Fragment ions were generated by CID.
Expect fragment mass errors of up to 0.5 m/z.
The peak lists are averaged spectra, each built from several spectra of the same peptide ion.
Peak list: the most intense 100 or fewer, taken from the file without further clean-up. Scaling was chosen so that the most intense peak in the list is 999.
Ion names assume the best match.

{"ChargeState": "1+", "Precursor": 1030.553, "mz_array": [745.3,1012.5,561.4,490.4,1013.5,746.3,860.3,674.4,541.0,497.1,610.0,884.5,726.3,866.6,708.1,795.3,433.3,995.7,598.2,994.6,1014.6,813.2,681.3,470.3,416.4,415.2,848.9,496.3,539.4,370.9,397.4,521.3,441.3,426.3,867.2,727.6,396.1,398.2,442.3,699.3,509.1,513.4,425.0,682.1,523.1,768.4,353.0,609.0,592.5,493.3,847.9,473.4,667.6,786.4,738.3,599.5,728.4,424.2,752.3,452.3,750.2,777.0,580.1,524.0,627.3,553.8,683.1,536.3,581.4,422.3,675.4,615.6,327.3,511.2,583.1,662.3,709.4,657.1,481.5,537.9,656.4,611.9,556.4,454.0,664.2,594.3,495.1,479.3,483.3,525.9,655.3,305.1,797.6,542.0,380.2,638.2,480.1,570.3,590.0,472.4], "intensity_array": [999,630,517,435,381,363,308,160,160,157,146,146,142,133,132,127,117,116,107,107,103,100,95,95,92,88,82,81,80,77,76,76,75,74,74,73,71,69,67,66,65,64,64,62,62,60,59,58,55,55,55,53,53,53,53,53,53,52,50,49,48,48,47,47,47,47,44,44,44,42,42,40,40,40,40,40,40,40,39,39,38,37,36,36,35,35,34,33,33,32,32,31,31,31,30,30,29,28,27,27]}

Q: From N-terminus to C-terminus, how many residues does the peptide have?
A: Peptide length = 11 residues.

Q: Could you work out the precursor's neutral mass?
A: By the relation M = (m/z − 1.00728) × 1, M is 1029.546 Da.

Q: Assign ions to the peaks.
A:
* 433.3 = y4
* 490.4 = y5
* 561.4 = y6
* 674.4 = y7
* 745.3 = y8
* 860.3 = y9
* 470.3 = b5
* 598.2 = b7
* 726.3 = b8
* 813.2 = b9
* 884.5 = b10
* 415.2 = y4-H2O
* 795.3 = b9-H2O
* 866.6 = b10-H2O
* 1012.5 = precursor-H2O
* 675.4 = y7+i
* 746.3 = y8+i

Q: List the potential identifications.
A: AVDALAGQSAK, confident, 99%

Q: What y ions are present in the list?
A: y4, y5, y6, y7, y8 and y9.

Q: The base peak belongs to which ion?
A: Identity of m/z 745.3: y8 - the last 8 residues (ALAGQSAK), charge 1+.

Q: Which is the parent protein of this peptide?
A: USG-1 protein (usg, P08390), residues 168 to 178.

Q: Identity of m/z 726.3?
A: That's b8 at m/z 726.3, in other words the first 8 residues (AVDALAGQ), charge 1+.